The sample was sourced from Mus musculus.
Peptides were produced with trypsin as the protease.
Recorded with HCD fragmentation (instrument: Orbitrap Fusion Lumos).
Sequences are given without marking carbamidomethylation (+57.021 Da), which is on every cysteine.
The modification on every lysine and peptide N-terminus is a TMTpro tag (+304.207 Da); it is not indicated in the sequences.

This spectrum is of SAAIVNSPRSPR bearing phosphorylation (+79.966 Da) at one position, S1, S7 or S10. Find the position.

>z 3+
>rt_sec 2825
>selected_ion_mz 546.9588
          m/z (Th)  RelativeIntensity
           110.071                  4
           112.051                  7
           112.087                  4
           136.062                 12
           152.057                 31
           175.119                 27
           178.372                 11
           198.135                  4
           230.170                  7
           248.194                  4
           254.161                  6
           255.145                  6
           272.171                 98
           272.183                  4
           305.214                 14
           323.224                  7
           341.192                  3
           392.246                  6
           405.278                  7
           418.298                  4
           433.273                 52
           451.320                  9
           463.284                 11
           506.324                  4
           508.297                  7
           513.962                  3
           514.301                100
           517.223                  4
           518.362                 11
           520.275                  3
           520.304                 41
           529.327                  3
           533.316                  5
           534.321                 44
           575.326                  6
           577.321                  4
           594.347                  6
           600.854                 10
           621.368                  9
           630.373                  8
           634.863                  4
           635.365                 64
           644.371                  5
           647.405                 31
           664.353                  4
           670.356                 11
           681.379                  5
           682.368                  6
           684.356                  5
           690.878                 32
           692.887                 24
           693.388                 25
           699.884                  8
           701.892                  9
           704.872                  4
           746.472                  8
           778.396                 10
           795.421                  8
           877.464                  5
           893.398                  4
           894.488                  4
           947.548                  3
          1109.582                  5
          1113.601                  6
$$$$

The peptide is SAAIVNSPRS[+79.9663]PR, with the modification on S10. b9^2+ at 600.854 and b7 at 947.548: consistent with S10, not with S7. When tested against b2 at 463.284, b3 at 534.321 and b4 at 647.405, the placement at S10 holds and the placement at S1 does not.

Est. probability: 99%
Interpreted peaks: 175.119 (y1) | 272.171 (y2) | 893.398 (y7) | 392.246 (b1) | 463.284 (b2) | 534.321 (b3) | 647.405 (b4) | 746.472 (b5) | 947.548 (b7) | 600.854 (b9^2+) | 684.356 (b10^2+) | 254.161 (y2-H2O) | 255.145 (y2-NH3) | 341.192 (y3-H3PO4) | 594.347 (y5-H3PO4) | 681.379 (y6-H3PO4) | 795.421 (y7-H3PO4) | 894.488 (y8-H3PO4) | 575.326 (y11-H3PO4^2+) | 635.365 (b10-H3PO4^2+) | 506.324 (a3) | 514.301 (precursor-H3PO4^3+) | 112.087 (immonium R-NH3) | 305.214 (whole tag)